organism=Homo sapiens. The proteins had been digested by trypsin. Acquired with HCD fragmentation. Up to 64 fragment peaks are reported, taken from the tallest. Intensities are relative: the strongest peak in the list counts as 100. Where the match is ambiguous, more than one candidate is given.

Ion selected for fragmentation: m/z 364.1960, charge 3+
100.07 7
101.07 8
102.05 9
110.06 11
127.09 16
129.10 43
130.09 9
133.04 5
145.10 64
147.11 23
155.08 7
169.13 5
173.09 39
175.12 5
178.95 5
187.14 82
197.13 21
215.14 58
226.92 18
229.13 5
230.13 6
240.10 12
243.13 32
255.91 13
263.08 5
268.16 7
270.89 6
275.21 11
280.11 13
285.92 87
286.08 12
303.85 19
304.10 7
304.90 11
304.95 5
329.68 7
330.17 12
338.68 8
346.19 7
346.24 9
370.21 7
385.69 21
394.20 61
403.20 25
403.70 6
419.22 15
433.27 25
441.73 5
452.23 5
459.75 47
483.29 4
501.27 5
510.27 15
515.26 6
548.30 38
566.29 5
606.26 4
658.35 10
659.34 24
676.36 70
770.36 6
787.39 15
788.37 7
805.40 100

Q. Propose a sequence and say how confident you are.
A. ATLEQDSAKK, firm, 99%

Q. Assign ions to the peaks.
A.
ion	m/z
imm Q	101.07
imm E	102.05
y1-H2O	129.10
y1-NH3	130.09
a2	145.10
y1	147.11
b2-H2O	155.08
b2	173.09
int. TL-CO	187.14
int. TL-H2O	197.13
int. TL	215.14
int. LE	243.13
b3-H2O	268.16
y2	275.21
y6-H2O++	329.68
y6-NH3++	330.17
y6++	338.68
y3	346.24
y7-H2O++	394.20
y7++	403.20
y4	433.27
y8++	459.75
y9++	510.27
y5	548.30
y6-H2O	658.35
y6-NH3	659.34
y6	676.36
y7-H2O	787.39
y7-NH3	788.37
y7	805.40

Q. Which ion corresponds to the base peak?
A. It is y7 at m/z 805.40: the last 7 residues (EQDSAKK), charge 1+.

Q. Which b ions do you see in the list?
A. b2.